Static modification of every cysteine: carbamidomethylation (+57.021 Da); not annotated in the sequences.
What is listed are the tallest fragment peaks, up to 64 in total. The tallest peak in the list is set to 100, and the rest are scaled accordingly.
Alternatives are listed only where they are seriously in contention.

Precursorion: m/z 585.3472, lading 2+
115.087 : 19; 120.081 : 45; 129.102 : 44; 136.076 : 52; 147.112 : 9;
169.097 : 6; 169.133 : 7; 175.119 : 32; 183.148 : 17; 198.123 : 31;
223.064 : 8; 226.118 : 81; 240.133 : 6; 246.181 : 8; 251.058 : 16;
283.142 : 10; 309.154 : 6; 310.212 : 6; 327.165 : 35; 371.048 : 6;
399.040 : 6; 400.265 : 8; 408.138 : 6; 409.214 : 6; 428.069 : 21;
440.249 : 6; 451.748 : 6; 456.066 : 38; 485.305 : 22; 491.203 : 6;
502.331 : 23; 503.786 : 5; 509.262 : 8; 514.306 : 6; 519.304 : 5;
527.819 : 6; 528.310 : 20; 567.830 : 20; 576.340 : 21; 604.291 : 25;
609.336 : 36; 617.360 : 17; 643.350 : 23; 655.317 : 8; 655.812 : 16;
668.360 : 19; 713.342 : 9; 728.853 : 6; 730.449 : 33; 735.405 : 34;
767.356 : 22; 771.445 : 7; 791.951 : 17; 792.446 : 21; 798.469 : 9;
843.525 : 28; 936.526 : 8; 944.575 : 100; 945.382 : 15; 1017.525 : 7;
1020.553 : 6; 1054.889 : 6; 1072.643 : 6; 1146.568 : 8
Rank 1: PQTLLDQKVK, secure, 99%
Modifications: none
Elemental formula: C52H92N14O16
Theoretical neutral mass: 1168.6816 Da
Backbone bonds with an ion: 8 of 9
Assignments: 129.10 y1-H2O, 147.11 y1, 198.12 a2, 226.12 b2, 246.18 y2, 309.15 b3-H2O, 327.17 b3, 440.25 b4, 485.31 y4-NH3, 502.33 y4, 503.79 b9-NH3++, 527.82 y9-H2O++, 528.31 y9-NH3++, 576.34 precursor-H2O++, 617.36 y5, 668.36 b6, 730.45 y6, 843.53 y7, 944.58 y8, 1072.64 y9

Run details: The sample comes from Homo sapiens. Peptides were fragmented with HCD.